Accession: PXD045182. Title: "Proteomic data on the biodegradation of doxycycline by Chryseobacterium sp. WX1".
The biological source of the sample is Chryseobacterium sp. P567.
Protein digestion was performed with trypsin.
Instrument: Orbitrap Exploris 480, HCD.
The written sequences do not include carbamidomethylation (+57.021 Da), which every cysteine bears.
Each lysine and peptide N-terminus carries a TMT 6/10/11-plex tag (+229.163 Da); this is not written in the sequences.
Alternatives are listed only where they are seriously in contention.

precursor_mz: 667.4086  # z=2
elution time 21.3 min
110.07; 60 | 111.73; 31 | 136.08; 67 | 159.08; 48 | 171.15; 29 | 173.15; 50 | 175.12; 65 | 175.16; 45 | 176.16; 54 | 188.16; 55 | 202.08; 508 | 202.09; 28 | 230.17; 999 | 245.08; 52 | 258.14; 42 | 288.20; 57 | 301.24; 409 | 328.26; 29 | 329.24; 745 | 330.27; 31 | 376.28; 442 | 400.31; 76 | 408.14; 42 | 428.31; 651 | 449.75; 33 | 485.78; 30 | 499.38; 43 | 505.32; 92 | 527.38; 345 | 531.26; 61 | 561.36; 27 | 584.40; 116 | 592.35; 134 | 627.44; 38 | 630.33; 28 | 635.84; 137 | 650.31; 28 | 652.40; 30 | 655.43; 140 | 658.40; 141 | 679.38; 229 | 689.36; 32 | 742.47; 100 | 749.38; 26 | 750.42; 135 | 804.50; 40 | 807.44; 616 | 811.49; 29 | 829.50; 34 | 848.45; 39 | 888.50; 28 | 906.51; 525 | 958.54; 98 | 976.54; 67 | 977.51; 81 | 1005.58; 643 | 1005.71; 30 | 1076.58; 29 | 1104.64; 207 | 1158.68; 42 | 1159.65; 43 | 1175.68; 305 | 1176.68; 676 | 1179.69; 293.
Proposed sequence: VVVGASSEK
Match probability: 0.99
Mass error: +0.6 ppm
Share of listed intensity explained: 66%
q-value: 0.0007
Neutral mass: 1332.803 Da
Order not fixed by the main ion series: none
Fragment assignments: internal AS = 159.08; cleaved tag = 230.17; a1 = 301.24; b1 = 329.24; y1 = 376.28; a2 = 400.31; b2 = 428.31; a3 = 499.38; y2 = 505.32; b3 = 527.38; b4 = 584.40; y3 = 592.35; b5 = 655.43; p-H2O 2+ = 658.40; y4 = 679.38; b6 = 742.47; y5 = 750.42; y6 = 807.44; b7-H2O = 811.49; b7 = 829.50; y7-H2O = 888.50; y7 = 906.51; b8 = 958.54; y8 = 1005.58